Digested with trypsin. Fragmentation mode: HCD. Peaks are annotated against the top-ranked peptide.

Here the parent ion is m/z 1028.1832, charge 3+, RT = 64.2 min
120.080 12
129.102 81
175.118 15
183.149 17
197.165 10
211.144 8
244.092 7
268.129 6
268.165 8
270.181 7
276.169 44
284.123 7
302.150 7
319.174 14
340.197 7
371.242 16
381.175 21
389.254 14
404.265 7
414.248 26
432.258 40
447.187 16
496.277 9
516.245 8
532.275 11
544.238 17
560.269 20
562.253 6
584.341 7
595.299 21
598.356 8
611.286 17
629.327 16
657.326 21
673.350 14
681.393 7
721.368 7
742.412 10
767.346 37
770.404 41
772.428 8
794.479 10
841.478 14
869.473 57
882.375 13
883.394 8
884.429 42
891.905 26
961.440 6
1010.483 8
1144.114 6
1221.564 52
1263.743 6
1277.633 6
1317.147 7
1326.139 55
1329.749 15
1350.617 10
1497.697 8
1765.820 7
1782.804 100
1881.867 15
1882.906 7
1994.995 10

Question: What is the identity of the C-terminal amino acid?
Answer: Arginine, i.e. R.

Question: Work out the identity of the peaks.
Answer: 175.12 (y1), 595.30 (y4), 767.35 (y6), 882.38 (y7), 1221.56 (y10), 611.29 (y10^2), 1350.62 (y11), 1782.80 (y15), 891.91 (y15^2), 1881.87 (y16), 1326.14 (y23^2), 884.43 (y23^3), 319.17 (b2), 432.26 (b3), 883.39 (y15-17^2), 1317.15 (y23-18^2), 302.15 (b2-17), 414.25 (b3-18), 404.27 (a3), 183.15 (int LP-28), 211.14 (int LP), 284.12 (int PGE), 340.20 (int PNK), 381.18 (int PPGE), 447.19 (int PGEY), 544.24 (int PPGEY), 560.27 (int PGEYI), 562.25 (int PSTFE), 657.33 (int PPGEYI), 673.35 (int PGEYIL), 120.08 (imm. F)

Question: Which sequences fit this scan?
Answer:
1) (carb)-FKLPPGEYILVPSTFEPNKDGDFC(cam)IR	99%